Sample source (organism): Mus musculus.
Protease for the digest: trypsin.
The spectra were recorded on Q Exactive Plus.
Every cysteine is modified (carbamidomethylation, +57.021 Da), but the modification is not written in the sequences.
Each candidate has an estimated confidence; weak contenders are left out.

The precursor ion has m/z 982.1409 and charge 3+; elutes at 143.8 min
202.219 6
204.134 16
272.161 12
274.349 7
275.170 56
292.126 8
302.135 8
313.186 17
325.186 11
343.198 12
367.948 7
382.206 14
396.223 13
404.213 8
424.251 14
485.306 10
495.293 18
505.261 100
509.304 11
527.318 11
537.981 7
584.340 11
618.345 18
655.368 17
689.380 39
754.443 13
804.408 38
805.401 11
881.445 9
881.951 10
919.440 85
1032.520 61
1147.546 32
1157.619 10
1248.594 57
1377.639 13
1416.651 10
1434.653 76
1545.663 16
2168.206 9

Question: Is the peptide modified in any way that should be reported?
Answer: Yes (deamidation on N21).

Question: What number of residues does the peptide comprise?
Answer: 29 amino acid residues.

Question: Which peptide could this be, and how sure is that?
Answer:
1) ALQSLAAVFSSSGYQGETDLN[+0.9840]DAITEAGK - 99%

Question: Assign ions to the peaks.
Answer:
m/z 505.261: y5
m/z 919.440: y9
m/z 1434.653: y14
m/z 1032.520: y10
m/z 1248.594: y12
m/z 275.170: y3
m/z 689.380: y7
m/z 804.408: y8
m/z 1147.546: y11
m/z 618.345: y6
m/z 495.293: b5-H2O
m/z 313.186: b3
m/z 204.134: y2
m/z 382.206: b4-H2O
m/z 1377.639: y13
m/z 754.443: b8
m/z 272.161: SLA internal
m/z 343.198: SLAA internal
m/z 584.340: b6
m/z 1416.651: y14-H2O
m/z 302.135: TEA internal
m/z 404.213: y4

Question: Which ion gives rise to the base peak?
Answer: The peak at m/z 505.261 belongs to y5, i.e. the last 5 residues (TEAGK), charge 1+.

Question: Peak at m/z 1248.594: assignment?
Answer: The ion at m/z 1248.594 is y12, corresponding to the last 12 residues (TDLNDAITEAGK), charge 1+.

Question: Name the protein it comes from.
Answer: Sorting nexin-9 (Snx9, Q91VH2), residues 441 to 469.